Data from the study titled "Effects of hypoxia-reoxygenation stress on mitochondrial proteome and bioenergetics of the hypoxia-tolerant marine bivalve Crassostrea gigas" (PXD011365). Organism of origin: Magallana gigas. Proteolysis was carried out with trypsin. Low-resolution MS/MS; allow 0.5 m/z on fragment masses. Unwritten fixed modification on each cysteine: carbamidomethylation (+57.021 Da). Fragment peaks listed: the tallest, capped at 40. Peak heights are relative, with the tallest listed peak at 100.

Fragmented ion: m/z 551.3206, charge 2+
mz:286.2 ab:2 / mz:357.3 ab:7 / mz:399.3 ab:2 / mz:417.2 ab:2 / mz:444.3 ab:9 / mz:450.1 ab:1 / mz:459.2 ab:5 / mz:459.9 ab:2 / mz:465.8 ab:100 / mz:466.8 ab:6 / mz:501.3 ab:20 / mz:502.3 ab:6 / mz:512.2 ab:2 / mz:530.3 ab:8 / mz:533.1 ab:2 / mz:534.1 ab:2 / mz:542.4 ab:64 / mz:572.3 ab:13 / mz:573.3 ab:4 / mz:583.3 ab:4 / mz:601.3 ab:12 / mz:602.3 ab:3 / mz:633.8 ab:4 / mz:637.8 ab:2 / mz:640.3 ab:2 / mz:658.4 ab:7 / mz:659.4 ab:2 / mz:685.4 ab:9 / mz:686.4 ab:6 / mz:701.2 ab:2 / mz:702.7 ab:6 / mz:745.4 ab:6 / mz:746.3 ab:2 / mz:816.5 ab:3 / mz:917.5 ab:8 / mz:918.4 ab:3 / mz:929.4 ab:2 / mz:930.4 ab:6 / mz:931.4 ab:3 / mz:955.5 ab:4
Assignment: ALTMIAGSPLK
How sure: 0.99
Modifications: none; Precursor mass error: +0.3 ppm; Explained intensity: 56%; Cleavages seen: 8 of 10; Precursor neutral mass: 1100.627 Da
Identified fragments:
542.4: prec-H2O++
501.3: y5
572.3: y6
601.3: b6
685.4: y7
444.3: y4
530.3: b5
917.5: y9
658.4: b7
357.3: y3
745.4: b8
459.2: y9++
955.5: b10
573.3: y6 isotope
583.3: b6-H2O
602.3: b6 isotope
816.5: y8
918.4: y9 isotope
286.2: b3
417.2: b4
512.2: b5-H2O
659.4: b7 isotope
746.3: b8 isotope